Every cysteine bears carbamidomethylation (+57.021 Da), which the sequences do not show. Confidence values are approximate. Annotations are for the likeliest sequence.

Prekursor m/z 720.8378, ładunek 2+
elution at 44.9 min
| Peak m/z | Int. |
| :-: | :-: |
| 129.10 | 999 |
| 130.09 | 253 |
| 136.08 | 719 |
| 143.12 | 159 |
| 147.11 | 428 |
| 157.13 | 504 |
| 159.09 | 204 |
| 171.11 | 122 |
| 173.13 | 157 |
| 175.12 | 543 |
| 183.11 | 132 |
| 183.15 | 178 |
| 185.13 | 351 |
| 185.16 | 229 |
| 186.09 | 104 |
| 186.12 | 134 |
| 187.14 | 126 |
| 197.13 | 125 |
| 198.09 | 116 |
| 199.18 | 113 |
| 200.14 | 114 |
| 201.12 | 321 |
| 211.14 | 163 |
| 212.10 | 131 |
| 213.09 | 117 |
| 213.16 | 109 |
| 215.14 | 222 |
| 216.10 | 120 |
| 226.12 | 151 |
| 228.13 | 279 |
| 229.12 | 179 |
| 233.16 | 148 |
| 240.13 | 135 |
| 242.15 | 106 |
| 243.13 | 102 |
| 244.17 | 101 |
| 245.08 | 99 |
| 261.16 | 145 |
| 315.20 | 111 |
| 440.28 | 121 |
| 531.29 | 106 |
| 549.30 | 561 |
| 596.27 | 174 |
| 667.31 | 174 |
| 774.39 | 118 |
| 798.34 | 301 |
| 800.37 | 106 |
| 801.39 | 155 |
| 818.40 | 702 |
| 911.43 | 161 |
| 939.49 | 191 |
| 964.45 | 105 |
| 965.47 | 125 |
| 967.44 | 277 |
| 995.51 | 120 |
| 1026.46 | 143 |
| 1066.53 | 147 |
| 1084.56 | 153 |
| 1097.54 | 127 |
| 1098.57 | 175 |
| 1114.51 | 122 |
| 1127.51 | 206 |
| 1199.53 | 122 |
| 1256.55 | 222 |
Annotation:
- 136.08: imm. Y
- 175.12: y1
- 157.13: a2
- 185.13: b2
- 798.34: y6
- 1256.55: y10
- 1127.51: y9
- 667.31: y5
- 596.27: y4
- 911.43: y7
- 1026.46: y8
Matches:
  AIETDIMAYEER (near certain, 99%)
Modifications: none
Formula: C61H97N15O23S
Backbone bonds with an ion: 8 of 11
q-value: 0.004
Measured neutral mass: 1439.661 Da
Termini: one end was not made by the enzyme

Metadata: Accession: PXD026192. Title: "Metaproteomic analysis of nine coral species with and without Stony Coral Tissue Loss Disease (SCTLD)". Metaproteomic survey of the coral holobiont in nine reef-building coral species sampled as apparently healthy colonies or colonies with Stony Coral Tissue Loss Disease (SCTLD), to find molecular traits of disease progression shared across species. The runs here cover six species. The sample: organism: Meandrina meandrites; material: coral nubbin (tissue with skeleton). The peptides result from digestion with trypsin. Data acquired on Orbitrap Fusion Lumos.